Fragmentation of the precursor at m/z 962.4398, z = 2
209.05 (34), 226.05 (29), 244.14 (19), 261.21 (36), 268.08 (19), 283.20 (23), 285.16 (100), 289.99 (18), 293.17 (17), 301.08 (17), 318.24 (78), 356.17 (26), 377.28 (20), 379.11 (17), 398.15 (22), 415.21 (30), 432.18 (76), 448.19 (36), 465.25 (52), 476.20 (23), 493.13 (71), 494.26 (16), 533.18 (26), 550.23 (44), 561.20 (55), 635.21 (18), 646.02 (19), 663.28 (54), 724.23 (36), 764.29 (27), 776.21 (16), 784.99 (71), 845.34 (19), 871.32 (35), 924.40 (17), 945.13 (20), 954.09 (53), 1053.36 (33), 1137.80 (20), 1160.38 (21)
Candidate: NGLAHGLTC[Carbamidomethyl]EFYENGNK (prob. 0.99)
Calculated mass: 1922.8581 Da
Error: +3.6 ppm
Matched intensity: 69%
Cleavages seen: 13 of 16
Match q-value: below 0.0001
Protein: Immunity protein YwqK (ywqK, P96723)
Location: 62-78
Organism: Bacillus subtilis
Order not shown by the fragments: N1-L3, N16-K17
Ions assigned: 261.21 (y2); 318.24 (y3); 432.18 (y4); 561.20 (y5); 724.23 (y6); 871.32 (y7); 1160.38 (y9); 784.99 (y13^2+); 285.16 (b3); 356.17 (b4); 493.13 (b5); 550.23 (b6); 663.28 (b7); 764.29 (b8); 924.40 (b9); 1053.36 (b10); 244.14 (y2-NH3); 301.08 (y3-NH3); 415.21 (y4-NH3); 268.08 (b3-NH3); 476.20 (b5-NH3); 533.18 (b6-NH3); 635.21 (a7); 494.26 (b5 iso1)

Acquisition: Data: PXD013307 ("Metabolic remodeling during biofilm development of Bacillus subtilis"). The sample was obtained from Bacillus subtilis subsp. subtilis NCIB 3610 = ATCC 6051 = DSM 10. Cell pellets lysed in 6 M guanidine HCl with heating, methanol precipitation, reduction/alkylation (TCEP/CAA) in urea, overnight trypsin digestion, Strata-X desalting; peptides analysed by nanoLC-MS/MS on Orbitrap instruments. Sample conditions: strain: NCIB 3610; material: pellicle biofilm cells; time: 32 h. Enzymatic digestion was performed using trypsin. Peptide fragmentation: HCD. The fragment scans are low resolution (about ±0.5 m/z).